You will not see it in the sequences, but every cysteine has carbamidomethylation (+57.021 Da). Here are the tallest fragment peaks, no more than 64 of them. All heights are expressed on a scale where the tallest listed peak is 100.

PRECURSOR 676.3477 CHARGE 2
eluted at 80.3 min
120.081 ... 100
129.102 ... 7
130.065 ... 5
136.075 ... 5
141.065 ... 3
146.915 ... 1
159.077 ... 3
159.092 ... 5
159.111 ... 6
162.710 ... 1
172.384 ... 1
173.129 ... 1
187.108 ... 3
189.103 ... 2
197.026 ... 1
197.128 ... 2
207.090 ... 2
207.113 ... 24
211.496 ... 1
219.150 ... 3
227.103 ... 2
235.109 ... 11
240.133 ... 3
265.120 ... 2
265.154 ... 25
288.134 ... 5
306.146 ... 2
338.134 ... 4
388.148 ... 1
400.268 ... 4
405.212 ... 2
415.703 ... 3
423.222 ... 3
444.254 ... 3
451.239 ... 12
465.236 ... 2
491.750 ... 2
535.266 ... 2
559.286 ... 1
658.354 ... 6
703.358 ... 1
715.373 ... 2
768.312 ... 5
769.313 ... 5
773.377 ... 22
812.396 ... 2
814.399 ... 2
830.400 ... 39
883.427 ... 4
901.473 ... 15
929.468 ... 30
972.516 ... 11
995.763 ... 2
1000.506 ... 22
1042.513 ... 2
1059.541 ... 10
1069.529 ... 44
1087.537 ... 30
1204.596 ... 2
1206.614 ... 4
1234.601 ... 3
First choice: SVTRVDDGVASFV
Match confidence: firm
Formula: C58H94N16O21
Calculated mass: 1350.6779 Da
Mass error: +2.1 ppm
Protein: Complement C5 (C5, P01031)
Protein positions: 409-421
Organism: Homo sapiens
Observed mass: 1350.681 Da
Peptide ends: one end was not made by the enzyme
Order not shown by the fragments: S1-V2, T3-R4, V5-D6
Fragment matches: immonium F (120.081) | internal AS-H2O (141.065) | internal AS (159.077) | a2 (159.111) | b2 (187.108) | internal SF-CO (207.113) | internal SF (235.109) | y2 (265.154) | internal ASF-H2O (288.134) | internal ASF (306.146) | y4-H2O (405.212) | b8^2+ (415.703) | y4 (423.222) | b4 (444.254) | b9^2+ (465.236) | b10-H2O^2+ (491.750) | b11-H2O^2+ (535.266) | b6 (658.354) | b7 (773.377) | b8-H2O (812.396) | b8 (830.400) | a9 (901.473) | b9 (929.468) | a10 (972.516) | b10 (1000.506) | a11 (1059.541) | b11-H2O (1069.529) | b11 (1087.537) | a12 (1206.614) | b12 (1234.601)

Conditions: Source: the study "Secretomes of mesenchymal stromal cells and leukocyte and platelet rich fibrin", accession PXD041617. The biological source of the sample is Homo sapiens. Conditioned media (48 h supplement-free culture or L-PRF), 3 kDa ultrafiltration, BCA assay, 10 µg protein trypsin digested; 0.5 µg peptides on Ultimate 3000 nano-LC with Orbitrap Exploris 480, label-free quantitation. The sample: material: L-PRF conditioned medium; extract: conditioned medium, 3 kDa ultrafiltration. Enzymatic digestion was performed using trypsin. Fragmentation method: HCD.